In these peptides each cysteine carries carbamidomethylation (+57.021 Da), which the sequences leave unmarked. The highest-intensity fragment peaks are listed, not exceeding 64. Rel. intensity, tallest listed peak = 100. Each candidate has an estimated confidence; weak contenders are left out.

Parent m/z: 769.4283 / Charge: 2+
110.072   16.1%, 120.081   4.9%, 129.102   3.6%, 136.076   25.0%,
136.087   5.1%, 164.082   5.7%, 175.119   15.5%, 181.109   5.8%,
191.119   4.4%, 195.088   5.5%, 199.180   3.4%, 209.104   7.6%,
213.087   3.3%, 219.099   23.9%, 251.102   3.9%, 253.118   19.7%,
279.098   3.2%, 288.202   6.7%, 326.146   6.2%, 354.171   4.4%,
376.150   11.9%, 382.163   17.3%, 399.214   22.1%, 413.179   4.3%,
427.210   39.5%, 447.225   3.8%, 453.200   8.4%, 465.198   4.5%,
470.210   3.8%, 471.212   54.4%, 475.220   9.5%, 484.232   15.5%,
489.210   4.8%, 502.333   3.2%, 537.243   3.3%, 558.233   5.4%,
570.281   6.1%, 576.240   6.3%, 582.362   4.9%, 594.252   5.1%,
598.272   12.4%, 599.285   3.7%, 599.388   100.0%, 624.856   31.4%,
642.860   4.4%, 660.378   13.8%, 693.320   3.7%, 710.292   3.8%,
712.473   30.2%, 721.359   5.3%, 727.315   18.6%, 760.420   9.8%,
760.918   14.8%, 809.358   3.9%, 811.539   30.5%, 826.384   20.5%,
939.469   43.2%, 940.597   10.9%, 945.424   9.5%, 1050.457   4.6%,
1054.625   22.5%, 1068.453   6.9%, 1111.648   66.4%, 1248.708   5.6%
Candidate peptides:
  AFAHGNEVIPTIIR [confident]
Mods: none
Elemental formula: C70H112N20O19
Calculated monoisotopic mass: 1536.8413 Da
Precursor error: +0.5 ppm
Intensity explained: 66%
Cleavages seen: 11 of 13
Protein: Organic anion transporter 7 (SLC22A9, Q8IVM8)
Position in protein: 453-466
Observed mass: 1536.842 Da
Order not shown by the fragments: A1-F2, T11-I12
Peak assignments:
imm H: 110.072
imm F: 120.081
y1: 175.119
int(AH-CO): 181.109
a2: 191.119
int(HG): 195.088
int(AH): 209.104
y2: 288.202
a4: 399.214
b4: 427.210
b5: 484.232
y4: 502.333
a6: 570.281
y5-NH3: 582.362
b6: 598.272
y5: 599.388
y11²⁺: 624.856
y12²⁺: 660.378
b7-NH3: 710.292
y6: 712.473
b7: 727.315
precursor-H2O²⁺: 760.420
precursor-NH3²⁺: 760.918
b8-NH3: 809.358
y7: 811.539
b8: 826.384
b9: 939.469
y9: 1054.625
y10: 1111.648
y11: 1248.708

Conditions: Sample: Homo sapiens. The fragmentation method was HCD.